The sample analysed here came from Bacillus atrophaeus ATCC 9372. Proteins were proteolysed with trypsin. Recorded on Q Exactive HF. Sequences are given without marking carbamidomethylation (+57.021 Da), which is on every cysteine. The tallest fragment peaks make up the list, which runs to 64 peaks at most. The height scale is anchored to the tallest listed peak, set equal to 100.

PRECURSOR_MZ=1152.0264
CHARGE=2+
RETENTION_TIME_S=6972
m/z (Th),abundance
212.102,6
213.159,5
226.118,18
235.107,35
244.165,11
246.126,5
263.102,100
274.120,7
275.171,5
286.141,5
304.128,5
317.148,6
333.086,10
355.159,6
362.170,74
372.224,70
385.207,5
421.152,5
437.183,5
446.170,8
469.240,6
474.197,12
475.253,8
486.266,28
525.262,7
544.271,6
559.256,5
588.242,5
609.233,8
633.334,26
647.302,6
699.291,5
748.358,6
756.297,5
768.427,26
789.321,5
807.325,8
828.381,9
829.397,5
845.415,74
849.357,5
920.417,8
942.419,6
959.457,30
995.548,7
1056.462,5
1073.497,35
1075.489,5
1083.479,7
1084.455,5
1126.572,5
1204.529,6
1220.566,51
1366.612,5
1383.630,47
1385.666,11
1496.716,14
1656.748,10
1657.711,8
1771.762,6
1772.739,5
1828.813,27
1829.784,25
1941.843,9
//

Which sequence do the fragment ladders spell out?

The neutral mass is 2302.038 Da for the 2+ precursor at m/z 1152.0264.

The y ladder begins at 19.018 (water plus a proton) and is read from the C-terminus:
y2 275.171: +256.153 = a gap (could be K + Q, in either order)
y3 372.224: +97.053 = P
y4 486.266: +114.042 = N
y5 633.334: +147.068 = F
y6 748.358: +115.024 = D
y7 845.415: +97.057 = P
y8 959.457: +114.042 = N
y9 1073.497: +114.040 = N
y10 1220.566: +147.069 = F
y11 1383.630: +163.064 = Y
y12 1496.716: +113.086 = L/I
y13 1656.748: +160.032 = C(+57.02)
y14 1771.762: +115.014 = D
MH+ - last y ion: 531.28 = an unread stretch

b fragments, read from the N-terminus, starting with one proton (1.007):
b2 263.102: +262.095 = a gap (could be D + F, or M + M, in either order)
b3 362.170: +99.068 = V
b4 475.253: +113.083 = L/I
b6 647.302: +172.049 = a gap (could be D + G, in either order)
b7 807.325: +160.023 = C(+57.02)
b8 920.417: +113.092 = L/I
b9 1083.479: +163.062 = Y

b 475.253 plus y 1771.762 differs from the neutral mass plus two protons by 57.04 = G

Result: <gap 262.095>VLGDCLYFNNPDFNP<gap 256.153>, incomplete where a mass is shown. Read L as L or I.

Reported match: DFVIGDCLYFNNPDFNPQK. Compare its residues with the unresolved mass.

262.095 Da is DF, whose residues add up to 262.095.
256.153 Da is QK, whose residues add up to 256.154.
The whole peptide comes to 2302.036 Da, against 2302.038 measured.

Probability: 99%
Annotated peaks:
b2 263.102
y7 845.415
b3 362.170
y3 372.224
y10 1220.566
y11 1383.630
a2 235.107
y9 1073.497
y8 959.457
y4 486.266
y5 633.334
int(PQ) 226.118
y12 1496.716
int(NPDF) 474.197
int(GDC) 333.086
y13 1656.748
y7-NH3 828.381
b7 807.325
b8 920.417
b4 475.253
int(IGDC) 446.170
int(CL) 274.120
b9 1083.479
y4-NH3 469.240
y6 748.358
b6 647.302
y14 1771.762
int(NP) 212.102
b7-H2O 789.321
y11-NH3 1366.612
int(CL-CO) 246.126
int(VIGD) 385.207
int(IGD) 286.141
y2 275.171
int(VI) 213.159
int(CLY) 437.183